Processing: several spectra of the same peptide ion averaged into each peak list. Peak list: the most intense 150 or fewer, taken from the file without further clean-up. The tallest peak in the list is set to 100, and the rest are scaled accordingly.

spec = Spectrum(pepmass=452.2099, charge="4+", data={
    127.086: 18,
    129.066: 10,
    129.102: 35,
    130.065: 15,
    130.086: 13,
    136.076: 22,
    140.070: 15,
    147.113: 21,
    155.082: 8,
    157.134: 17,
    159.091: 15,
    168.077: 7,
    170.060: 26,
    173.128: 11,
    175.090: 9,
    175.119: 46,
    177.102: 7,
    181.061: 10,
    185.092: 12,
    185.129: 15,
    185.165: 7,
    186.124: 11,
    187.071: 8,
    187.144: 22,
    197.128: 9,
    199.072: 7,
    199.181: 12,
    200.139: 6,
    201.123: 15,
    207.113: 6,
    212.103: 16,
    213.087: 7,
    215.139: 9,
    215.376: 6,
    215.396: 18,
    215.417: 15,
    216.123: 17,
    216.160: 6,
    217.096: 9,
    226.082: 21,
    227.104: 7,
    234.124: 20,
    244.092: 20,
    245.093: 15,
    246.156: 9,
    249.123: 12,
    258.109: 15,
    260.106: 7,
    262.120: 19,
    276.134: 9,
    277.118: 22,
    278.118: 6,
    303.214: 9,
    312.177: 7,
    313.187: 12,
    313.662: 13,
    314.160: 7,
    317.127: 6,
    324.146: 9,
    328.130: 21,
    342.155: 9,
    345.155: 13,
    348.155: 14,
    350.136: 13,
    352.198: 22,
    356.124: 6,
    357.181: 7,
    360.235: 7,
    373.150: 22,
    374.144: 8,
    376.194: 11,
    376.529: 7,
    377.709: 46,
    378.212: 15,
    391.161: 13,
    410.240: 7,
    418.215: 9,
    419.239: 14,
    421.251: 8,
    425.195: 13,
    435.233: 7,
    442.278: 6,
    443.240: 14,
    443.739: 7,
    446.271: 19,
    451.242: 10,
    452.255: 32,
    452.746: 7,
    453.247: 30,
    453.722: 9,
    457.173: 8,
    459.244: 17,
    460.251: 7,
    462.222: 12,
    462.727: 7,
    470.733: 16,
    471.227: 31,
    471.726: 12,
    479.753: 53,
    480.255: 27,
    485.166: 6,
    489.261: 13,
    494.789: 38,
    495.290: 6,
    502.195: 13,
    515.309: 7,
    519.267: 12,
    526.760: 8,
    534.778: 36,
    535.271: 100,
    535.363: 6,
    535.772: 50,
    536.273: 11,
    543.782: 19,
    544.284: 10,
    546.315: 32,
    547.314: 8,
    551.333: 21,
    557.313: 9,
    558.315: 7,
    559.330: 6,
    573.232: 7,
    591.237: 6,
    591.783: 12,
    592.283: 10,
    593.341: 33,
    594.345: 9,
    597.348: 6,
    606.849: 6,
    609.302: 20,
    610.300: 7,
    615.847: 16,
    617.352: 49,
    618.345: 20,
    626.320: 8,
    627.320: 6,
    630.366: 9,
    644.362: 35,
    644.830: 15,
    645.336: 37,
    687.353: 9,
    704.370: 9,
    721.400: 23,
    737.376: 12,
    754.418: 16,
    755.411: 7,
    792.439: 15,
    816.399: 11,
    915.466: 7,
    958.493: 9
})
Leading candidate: E[-18.0106]NFEAM[+15.9949]QGFHAGWRK [0.99]
Formula: C81H112N24O22S | Calculated monoisotopic mass: 1804.8104 Da | Explained intensity: 30% | Backbone bonds with an ion: 11 of 14 | Protein's organism: Escherichia coli
Ions assigned:
y1	147.113
y2	303.214
y4	546.315
y5	617.352
y6(2+)	377.709
y8	958.493
y8(2+)	479.753
y9(2+)	543.782
b2	226.082
b3	373.150
b4	502.195
b5	573.232
y1-18	129.102
y1-17	130.086
y9-17(2+)	535.271
b3-17	356.124
b4-17	485.166
a3	345.155
int GFH	342.155
int FEA	348.155
int NFE	391.161
W immonium	159.091
y6(2+) M+1	378.212
y8(2+) M+1	480.255
y9-17(2+) M+1	535.772
y9-17(2+) M+2	536.273
y9(2+) M+1	544.284
y4 M+1	547.314
y5 M+1	618.345

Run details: The analysed material came from Escherichia coli. Tandem mass spectra were obtained by HCD.